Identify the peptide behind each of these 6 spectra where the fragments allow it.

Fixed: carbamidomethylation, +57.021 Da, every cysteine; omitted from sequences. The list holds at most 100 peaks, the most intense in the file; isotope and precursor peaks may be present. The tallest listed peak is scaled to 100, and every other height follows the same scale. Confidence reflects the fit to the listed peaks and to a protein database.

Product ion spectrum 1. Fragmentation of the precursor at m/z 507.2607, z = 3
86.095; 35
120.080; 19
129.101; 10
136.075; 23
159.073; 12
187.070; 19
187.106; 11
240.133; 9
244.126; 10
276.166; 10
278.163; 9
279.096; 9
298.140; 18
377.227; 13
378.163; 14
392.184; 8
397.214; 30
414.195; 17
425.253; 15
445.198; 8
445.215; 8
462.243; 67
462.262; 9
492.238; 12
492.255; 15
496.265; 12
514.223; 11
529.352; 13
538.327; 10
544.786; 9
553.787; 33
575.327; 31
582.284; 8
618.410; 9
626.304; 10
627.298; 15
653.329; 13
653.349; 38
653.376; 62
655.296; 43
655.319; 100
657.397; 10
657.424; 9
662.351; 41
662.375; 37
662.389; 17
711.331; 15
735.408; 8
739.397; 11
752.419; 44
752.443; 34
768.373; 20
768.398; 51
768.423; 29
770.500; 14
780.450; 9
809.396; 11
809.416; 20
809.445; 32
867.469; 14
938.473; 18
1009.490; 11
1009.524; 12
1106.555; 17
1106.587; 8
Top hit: GEAGVPAEFSIWTR
Match probability: 0.90
Calculated monoisotopic mass: 1518.7467 Da
Precursor error: +8.9 ppm
Observed mass: 1518.760 Da
Peaks accounted for:
y3 462.243
y5 662.351
immonium L/I 86.095
y9^2 553.787
y4 575.327
y6 809.416
b2 187.070
immonium F 120.080
PAE internal 298.140
y7 938.473
y9 1106.555
b5 414.195
b8 711.331
a2 159.073
y8 1009.524
y2 276.166
y9-H2O^2 544.786
y3-NH3 445.215
b7 582.284

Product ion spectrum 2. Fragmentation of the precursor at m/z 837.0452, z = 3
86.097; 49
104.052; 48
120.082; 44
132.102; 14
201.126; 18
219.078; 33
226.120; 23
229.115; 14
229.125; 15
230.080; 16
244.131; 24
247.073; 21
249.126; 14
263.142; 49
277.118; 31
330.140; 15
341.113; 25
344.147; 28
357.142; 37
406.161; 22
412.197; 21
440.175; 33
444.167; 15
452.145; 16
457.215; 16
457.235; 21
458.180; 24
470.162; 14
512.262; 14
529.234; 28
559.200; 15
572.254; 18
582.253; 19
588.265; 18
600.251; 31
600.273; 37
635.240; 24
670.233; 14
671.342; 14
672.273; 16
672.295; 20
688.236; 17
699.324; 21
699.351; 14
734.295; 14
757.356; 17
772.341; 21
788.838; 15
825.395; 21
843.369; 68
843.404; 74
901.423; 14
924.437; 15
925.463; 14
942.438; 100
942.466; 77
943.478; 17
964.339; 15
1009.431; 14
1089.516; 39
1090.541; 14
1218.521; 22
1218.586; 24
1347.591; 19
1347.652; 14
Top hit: DKPSGDTAAVFEEGGDVDDLLDMI
Match probability: 0.90
Calculated monoisotopic mass: 2508.1214 Da
Precursor error: -3.0 ppm
Observed mass: 2508.114 Da
Peaks accounted for:
b10 942.466
b9 843.369
y2 263.142
immonium L/I 86.097
immonium M 104.052
immonium F 120.082
b11 1089.516
b6 600.273
PSGD internal 357.142
b2 244.131
b12 1218.586
b2-H2O 226.120
FEE internal 406.161
b8 772.341
b6-H2O 582.253
b13 1347.591
b10+i 943.478
b16^2 788.838
b10-H2O 924.437
y1 132.102

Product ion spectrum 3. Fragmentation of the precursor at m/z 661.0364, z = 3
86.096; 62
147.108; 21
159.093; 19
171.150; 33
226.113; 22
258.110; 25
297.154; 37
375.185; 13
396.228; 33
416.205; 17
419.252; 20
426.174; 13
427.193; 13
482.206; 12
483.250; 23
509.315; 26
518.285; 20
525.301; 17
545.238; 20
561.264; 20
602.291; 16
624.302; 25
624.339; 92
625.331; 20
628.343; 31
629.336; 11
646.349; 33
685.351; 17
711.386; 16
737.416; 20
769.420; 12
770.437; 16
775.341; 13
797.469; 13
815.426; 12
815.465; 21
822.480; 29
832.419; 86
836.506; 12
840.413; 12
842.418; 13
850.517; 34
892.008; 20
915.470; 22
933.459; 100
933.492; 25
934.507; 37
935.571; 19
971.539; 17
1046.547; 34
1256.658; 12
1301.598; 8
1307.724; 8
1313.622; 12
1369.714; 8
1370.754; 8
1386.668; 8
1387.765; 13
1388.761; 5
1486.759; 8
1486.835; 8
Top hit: VVPQAVLDLLTWQELEK
Match probability: 0.99
Calculated monoisotopic mass: 1980.0932 Da
Precursor error: -2.9 ppm
Observed mass: 1980.087 Da
Peaks accounted for:
y7 933.459
PQAVLD internal 624.339
y6 832.419
immonium L/I 86.096
y8 1046.547
VPQA internal 396.228
a2 171.150
y5 646.349
y5-H2O 628.343
b8 822.480
PQAVL internal 509.315
y7-H2O 915.470
y4 518.285
TWQE internal 545.238
y15^2 892.008
b9 935.571
immonium W 159.093
y13-H2O^2 770.437
y11 1387.765
y10-H2O 1256.658
y10-NH3^2 629.336
y11-NH3 1370.754
y12 1486.835
y11+i 1388.761

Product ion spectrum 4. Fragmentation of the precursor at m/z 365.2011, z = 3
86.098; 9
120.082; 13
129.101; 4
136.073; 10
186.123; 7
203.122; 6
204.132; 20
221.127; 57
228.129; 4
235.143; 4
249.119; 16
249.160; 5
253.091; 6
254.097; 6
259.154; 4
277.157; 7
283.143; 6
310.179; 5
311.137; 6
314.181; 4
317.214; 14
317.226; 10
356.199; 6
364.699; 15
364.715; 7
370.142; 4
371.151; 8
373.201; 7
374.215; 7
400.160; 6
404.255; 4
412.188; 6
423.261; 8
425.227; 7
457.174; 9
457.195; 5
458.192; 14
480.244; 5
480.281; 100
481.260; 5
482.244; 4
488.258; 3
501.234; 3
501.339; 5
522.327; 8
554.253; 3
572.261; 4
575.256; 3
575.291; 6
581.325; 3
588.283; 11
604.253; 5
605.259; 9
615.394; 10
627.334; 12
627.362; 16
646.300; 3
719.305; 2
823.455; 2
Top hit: AAGASDVVLYK
Match probability: 0.90
Calculated monoisotopic mass: 1092.5815 Da
Precursor error: -0.0 ppm
Observed mass: 1092.581 Da
Peaks accounted for:
immonium Y 136.073
immonium L/I 86.098
y4 522.327
y3 423.261
y2 310.179
b7 572.261
y1-H2O 129.101
b7-H2O 554.253
y7 823.455

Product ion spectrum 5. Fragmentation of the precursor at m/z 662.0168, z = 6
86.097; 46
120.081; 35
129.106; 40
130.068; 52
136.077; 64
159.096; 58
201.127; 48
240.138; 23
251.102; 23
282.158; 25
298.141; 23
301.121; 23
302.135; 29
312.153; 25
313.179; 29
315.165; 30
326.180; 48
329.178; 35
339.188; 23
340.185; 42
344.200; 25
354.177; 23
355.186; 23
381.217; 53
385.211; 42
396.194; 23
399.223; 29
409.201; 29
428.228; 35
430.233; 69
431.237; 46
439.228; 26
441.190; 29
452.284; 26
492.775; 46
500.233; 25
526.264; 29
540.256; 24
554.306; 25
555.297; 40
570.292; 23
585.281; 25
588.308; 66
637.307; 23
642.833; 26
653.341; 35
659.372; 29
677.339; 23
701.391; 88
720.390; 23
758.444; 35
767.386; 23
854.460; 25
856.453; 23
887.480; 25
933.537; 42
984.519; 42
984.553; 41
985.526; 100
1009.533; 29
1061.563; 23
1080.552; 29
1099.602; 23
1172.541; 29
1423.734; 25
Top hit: KNTPFLYDLVMTHALQWPSLTVQWLPEVTKPEGK
Match probability: 0.60
Observed mass: 3966.057 Da
Peaks accounted for:
b6 701.391
y4 430.233
b5 588.308
immonium Y 136.077
b3-H2O 326.180
immonium L/I 86.097
y9^2 492.775
y9 984.519
LPE internal 340.185
y7 758.444
immonium F 120.081
LQW internal 428.228
b11-NH3^2 653.341
y3-H2O 315.165
WLPE internal 526.264
PSLT internal 399.223
MTHA internal 441.190
y6 659.372
LVM internal 344.200
y15-NH3^2 854.460
y8 887.480
b12 1423.734
b5-H2O 570.292

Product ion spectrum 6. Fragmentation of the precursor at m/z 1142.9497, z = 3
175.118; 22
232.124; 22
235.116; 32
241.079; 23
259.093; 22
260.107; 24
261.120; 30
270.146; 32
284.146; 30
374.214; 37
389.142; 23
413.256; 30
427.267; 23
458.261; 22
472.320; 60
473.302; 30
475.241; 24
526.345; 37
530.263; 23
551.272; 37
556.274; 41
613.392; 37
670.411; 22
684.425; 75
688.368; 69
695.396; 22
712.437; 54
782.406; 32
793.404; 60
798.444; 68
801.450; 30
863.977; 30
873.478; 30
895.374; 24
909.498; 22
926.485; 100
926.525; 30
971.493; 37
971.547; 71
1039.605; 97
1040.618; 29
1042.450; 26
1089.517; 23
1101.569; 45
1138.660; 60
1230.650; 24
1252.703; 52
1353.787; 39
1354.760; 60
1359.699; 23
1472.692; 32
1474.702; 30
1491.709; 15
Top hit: YIPHPFLVVSVTLTSVSTENGITLKMPQQAR
Match probability: 0.60
Observed mass: 3425.827 Da
Peaks accounted for:
y8 971.547
b11 1252.703
b3 374.214
y23^2 1230.650
y1 175.118

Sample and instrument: Organism of origin: Homo sapiens. The enzyme used for digestion was trypsin. The instrument in this experiment was TripleTOF 5600.